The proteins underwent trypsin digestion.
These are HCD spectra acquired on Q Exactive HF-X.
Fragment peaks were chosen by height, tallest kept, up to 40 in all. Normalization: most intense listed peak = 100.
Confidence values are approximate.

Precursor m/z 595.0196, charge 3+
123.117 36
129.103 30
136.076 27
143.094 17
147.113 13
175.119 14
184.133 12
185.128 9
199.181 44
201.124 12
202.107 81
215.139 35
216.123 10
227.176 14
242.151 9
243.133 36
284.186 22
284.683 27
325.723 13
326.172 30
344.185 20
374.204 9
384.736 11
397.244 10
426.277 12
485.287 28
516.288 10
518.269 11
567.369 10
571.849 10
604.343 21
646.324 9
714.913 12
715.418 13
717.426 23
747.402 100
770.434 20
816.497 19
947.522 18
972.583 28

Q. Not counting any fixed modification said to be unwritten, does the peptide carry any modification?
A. No modifications to list.

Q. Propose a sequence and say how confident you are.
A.
1) LLQGTQGIGVVLAETRK | very high

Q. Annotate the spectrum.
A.
ion	m/z
a2	199.181
y1-H2O	129.103
y9	972.583
y6	717.426
y5	604.343
y15-NH3 2+	770.434
y7	816.497
b2	227.176
y1	147.113
y14 2+ iso1	715.418
y14 2+	714.913
y11 2+	571.849

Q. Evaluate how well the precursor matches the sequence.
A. The expected m/z is 595.0194, making the error +0.4 ppm.